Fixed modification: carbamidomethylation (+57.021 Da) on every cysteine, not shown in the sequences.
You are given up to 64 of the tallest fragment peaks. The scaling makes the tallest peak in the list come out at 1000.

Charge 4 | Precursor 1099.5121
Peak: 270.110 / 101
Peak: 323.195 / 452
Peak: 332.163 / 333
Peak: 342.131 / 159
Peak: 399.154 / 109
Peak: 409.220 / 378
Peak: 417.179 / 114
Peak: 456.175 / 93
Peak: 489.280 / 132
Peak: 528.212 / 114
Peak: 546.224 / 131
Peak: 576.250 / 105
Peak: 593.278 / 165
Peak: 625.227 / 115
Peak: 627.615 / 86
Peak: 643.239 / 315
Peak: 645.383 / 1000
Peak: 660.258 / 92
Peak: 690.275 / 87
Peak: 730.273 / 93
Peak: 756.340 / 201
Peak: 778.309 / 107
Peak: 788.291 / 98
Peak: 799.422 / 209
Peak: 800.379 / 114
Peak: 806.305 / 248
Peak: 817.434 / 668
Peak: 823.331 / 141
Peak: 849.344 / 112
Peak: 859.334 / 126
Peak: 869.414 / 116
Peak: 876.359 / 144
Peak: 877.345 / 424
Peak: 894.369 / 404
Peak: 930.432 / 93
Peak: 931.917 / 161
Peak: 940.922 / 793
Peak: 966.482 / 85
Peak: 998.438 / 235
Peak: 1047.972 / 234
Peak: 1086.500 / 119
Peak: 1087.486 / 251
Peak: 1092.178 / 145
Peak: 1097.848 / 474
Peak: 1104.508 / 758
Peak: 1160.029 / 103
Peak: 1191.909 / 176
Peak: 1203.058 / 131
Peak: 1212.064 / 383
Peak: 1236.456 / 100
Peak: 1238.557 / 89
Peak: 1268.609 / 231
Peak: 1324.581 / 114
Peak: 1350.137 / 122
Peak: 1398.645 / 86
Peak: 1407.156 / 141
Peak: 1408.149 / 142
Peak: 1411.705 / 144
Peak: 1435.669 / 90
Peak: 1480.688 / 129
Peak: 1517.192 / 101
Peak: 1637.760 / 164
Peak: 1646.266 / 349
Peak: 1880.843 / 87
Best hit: FGPDENYAPIPYAFNYLSQLVDGSHSHEEQGDGN[Deamidated]GRVTGR [strong]
Modified residues: deamidation on N34
Mass error: +6.6 ppm
From protein: Cuticular protein, putative (IscW_ISCW024407, B7PPI1)
Protein positions: 5-44
Measured neutral mass: 4394.019 Da
Stretches of unproven order: F1-D4, N6-Y7, P9-I10, P11-A13, S18-L20, G23-H25, S26-D32, G33-N34, G35-R40
What each peak is: 270.110 -> int. GPD | 323.195 -> y6++ | 332.163 -> int. YAP | 342.131 -> int. PDE | 399.154 -> int. GPDE | 409.220 -> y8++ | 417.179 -> b4 | 456.175 -> int. PDEN | 528.212 -> b5-H2O | 546.224 -> b5 | 593.278 -> int. PYAFN | 627.615 -> y18+++ | 643.239 -> b6-NH3 | 645.383 -> y6 | 690.275 -> int. PDENYA | 756.340 -> int. PYAFNY | 799.422 -> y8-H2O | 806.305 -> b7-NH3 | 817.434 -> y8 | 823.331 -> b7 | 876.359 -> b8-H2O | 877.345 -> b8-NH3 | 894.369 -> b8 | 931.917 -> y18-H2O++ | 940.922 -> y18++ | 998.438 -> y19++ | 1047.972 -> y20++ | 1086.500 -> b10-H2O | 1087.486 -> b10-NH3 | 1097.848 -> y30+++ | 1104.508 -> b10 | 1160.029 -> y22-NH3++ | 1203.058 -> y23-H2O++ | 1212.064 -> y23++ | 1268.609 -> y24++ | 1350.137 -> y25++ | 1398.645 -> b25++ | 1407.156 -> y26++ | 1435.669 -> b13 | 1480.688 -> y27++ | 1637.760 -> y30-NH3++ | 1646.266 -> y30++ | 1880.843 -> y18

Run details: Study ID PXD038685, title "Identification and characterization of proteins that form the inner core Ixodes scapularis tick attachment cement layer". The study's record names Ixodes scapularis and Oryctolagus cuniculus. The proteins had been digested by trypsin. Which instrument? Q Exactive HF.